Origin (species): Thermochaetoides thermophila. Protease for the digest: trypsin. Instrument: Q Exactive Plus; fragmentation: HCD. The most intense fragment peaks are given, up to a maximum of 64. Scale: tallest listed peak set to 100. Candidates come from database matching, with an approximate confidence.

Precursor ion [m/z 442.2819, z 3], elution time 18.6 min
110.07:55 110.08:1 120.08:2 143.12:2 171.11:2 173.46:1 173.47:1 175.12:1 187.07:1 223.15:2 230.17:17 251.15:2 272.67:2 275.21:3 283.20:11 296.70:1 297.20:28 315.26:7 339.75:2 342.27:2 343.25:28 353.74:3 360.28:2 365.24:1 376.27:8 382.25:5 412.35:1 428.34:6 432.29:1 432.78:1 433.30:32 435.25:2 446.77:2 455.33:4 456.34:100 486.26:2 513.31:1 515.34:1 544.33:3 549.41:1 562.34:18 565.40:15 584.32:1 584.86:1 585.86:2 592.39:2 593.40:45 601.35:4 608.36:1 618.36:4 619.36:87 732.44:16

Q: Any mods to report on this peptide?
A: Modified: yes (a TMT 6/10/11-plex tag on the N-terminus and a TMT 6/10/11-plex tag on K8).

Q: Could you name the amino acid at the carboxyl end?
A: That is lysine (K).

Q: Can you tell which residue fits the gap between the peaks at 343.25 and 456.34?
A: The match is leucine or isoleucine (L/I): gap 113.09, residue mass 113.08.

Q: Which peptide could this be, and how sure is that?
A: (+229.16)-ILHLGEGK(+229.16)
Conf.: confident

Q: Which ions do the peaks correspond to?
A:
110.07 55 imm(H)
110.08 1 unknown
120.08 2 unknown
143.12 2 LG-CO internal
171.11 2 LG internal
173.46 1 unknown
173.47 1 unknown
175.12 1 unknown
187.07 1 GE internal
223.15 2 LH-CO internal
230.17 17 tag ion
251.15 2 LH internal
272.67 2 y3-H2O^2
275.21 3 unknown
283.20 11 unknown
296.70 1 unknown
297.20 28 b3^2
315.26 7 a1
339.75 2 unknown
342.27 2 unknown
343.25 28 b1
353.74 3 b4^2
360.28 2 unknown
365.24 1 unknown
376.27 8 y1
382.25 5 b5^2
412.35 1 unknown
428.34 6 a2
432.29 1 unknown
432.78 1 unknown
433.30 32 y2
435.25 2 y6^2
446.77 2 b6^2
455.33 4 unknown
456.34 100 b2
486.26 2 unknown
513.31 1 unknown
515.34 1 unknown
544.33 3 y3-H2O
549.41 1 unknown
562.34 18 y3
565.40 15 a3
584.32 1 unknown
584.86 1 unknown
585.86 2 unknown
592.39 2 unknown
593.40 45 b3
601.35 4 y4-H2O
608.36 1 unknown
618.36 4 unknown
619.36 87 y4
732.44 16 y5

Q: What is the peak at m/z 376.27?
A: mz=376.27; ion=y1; description=the last residue (K), charge 1+